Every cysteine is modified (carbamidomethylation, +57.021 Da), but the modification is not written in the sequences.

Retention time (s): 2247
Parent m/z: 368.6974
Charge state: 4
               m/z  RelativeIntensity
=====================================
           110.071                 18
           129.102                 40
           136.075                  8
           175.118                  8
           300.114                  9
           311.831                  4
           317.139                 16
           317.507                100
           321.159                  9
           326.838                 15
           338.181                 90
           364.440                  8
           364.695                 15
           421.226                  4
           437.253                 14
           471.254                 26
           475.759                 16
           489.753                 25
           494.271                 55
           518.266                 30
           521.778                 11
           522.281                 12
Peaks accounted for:
338.181 y2
494.271 y4
518.266 b9^2
471.254 y8^2
489.753 b8^2
110.071 imm H
317.139 b2
326.838 b8^3
364.695 y6^2
437.253 y3
522.281 y9^2 M+1
521.778 y9^2
300.114 b2-NH3
321.159 y2-NH3
175.118 y1
136.075 imm Y
364.440 precursor-NH3^4
421.226 b7^2
Best hit: CRLTGRPHGVYR, probability 85%; or CRITGRPHGVYR, probability 10%
Modified residues: only the fixed ones; Formula: C62H102N24O16S; Explained intensity: 70%; Bond coverage: 9 of 11; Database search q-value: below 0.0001; Protein: Small ribosomal subunit protein uS14 (rpsN, Q88QM2); Location: 64-75; Residues the ladder does not order: C1-R2, G5-R6

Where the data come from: Organism of origin: Pseudomonas putida KT2440. The sample: strain: PaW85 (KT2440 isogenic); material: whole cells; genotype: rluA deletion; medium: M9 glucose + casamino acids; time: mid-log phase. Protease for the digest: trypsin. Recorded on LTQ Orbitrap XL.